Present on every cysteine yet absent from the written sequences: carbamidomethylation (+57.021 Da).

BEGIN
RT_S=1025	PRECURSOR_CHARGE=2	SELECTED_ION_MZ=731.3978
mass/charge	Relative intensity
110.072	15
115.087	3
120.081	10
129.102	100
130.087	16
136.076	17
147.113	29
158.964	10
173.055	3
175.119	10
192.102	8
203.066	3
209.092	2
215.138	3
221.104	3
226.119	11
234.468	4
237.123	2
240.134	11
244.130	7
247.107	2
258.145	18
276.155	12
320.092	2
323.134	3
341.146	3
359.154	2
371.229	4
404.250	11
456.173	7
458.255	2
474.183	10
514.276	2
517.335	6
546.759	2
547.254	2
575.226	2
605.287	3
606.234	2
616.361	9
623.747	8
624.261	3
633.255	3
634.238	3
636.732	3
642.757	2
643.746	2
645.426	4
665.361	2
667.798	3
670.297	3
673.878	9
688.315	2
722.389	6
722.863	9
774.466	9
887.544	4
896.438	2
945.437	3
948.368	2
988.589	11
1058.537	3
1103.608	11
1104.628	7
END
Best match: DDKDTIEKLKEK, probability 0.90
PTMs: none | Formula: C62H108N16O24 | Calculated monoisotopic mass: 1460.7722 Da | Explained intensity: 59% | Neutral mass: 1460.781 Da | Order taken from the database: none
Identified fragments:
- y1-H2O, 129.102
- y1-NH3, 130.087
- y1, 147.113
- a2, 203.066
- y2-H2O, 258.145
- y2, 276.155
- b3-H2O, 341.146
- b3, 359.154
- internal IEK, 371.229
- y3, 404.250
- b4-H2O, 456.173
- b4, 474.183
- y4, 517.335
- b5, 575.226
- y10²⁺, 616.361
- y5, 645.426
- y11-NH3²⁺, 665.361
- b6-H2O, 670.297
- y11²⁺, 673.878
- b6, 688.315
- precursor-H2O²⁺, 722.389
- y6, 774.466
- y7, 887.544
- b8, 945.437
- y8, 988.589
- b9, 1058.537

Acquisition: Biological source: Homo sapiens. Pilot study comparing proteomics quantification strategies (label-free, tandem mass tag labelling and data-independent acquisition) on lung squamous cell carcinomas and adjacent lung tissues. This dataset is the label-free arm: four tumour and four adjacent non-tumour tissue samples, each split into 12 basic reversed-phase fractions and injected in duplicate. Recorded for this sample: material: lung tissue; clinical group: adjacent non-tumor lung; method: label-free LC-MS/MS, Q Exactive, basic reversed-phase fractionation; fraction: bRPLC fraction 10. Proteolytic enzyme: trypsin. Fragmentation technique: HCD.